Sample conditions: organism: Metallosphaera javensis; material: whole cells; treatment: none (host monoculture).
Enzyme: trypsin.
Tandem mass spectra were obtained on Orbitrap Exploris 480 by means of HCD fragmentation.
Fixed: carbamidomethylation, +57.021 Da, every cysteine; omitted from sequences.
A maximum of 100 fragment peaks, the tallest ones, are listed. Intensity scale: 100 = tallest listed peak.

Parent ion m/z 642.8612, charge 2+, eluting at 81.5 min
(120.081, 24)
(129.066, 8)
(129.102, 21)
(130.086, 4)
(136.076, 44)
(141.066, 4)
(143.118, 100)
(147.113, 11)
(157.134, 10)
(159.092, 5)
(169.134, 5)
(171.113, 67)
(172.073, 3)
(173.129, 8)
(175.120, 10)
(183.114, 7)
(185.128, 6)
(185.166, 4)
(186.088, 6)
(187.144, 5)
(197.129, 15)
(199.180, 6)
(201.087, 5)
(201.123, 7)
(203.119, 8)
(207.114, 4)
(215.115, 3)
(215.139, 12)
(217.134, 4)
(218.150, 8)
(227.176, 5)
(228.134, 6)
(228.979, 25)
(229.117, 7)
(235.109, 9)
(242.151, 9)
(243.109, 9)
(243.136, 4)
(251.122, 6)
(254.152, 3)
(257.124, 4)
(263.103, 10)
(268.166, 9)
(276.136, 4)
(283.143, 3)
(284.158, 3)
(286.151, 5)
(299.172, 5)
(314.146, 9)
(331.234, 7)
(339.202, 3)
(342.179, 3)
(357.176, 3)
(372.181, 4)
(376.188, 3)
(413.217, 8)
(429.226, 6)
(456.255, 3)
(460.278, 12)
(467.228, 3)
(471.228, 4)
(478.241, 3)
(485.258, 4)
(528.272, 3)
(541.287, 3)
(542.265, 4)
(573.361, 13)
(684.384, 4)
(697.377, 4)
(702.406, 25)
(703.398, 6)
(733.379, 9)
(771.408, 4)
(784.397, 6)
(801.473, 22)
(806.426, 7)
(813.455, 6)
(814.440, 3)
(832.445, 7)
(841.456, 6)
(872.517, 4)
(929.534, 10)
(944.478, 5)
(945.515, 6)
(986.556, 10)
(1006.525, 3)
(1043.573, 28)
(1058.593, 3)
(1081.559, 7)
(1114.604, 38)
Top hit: AVAGGGAVEIEIAK - high
Mods: none | Precursor mass error: -0.5 ppm | Cleavages seen: 12 of 13 | Neutral mass: 1283.708 Da
Annotated peaks:
m/z 143.118: a2
m/z 171.113: b2
m/z 1114.604: y12
m/z 1043.573: y11
m/z 702.406: y6
m/z 801.473: y7
m/z 129.102: y1-H2O
m/z 573.361: y5
m/z 215.139: int(EI-CO)
m/z 460.278: y4
m/z 147.113: y1
m/z 929.534: y9
m/z 986.556: y10
m/z 157.134: int(IA-CO)
m/z 242.151: b3
m/z 243.109: int(AGGG)
m/z 129.066: int(AG)
m/z 218.150: y2
m/z 413.217: b6
m/z 331.234: y3
m/z 201.123: y2-NH3
m/z 229.117: int(VE)
m/z 185.128: int(IA)
m/z 228.134: int(VAG)
m/z 186.088: int(AGG)
m/z 299.172: b4
m/z 130.086: y1-NH3
m/z 872.517: y8
m/z 372.181: int(EIE)
m/z 243.136: int(EI)
m/z 485.258: int(EIEI)
m/z 357.176: int(GAVE)
m/z 172.073: int(GGG)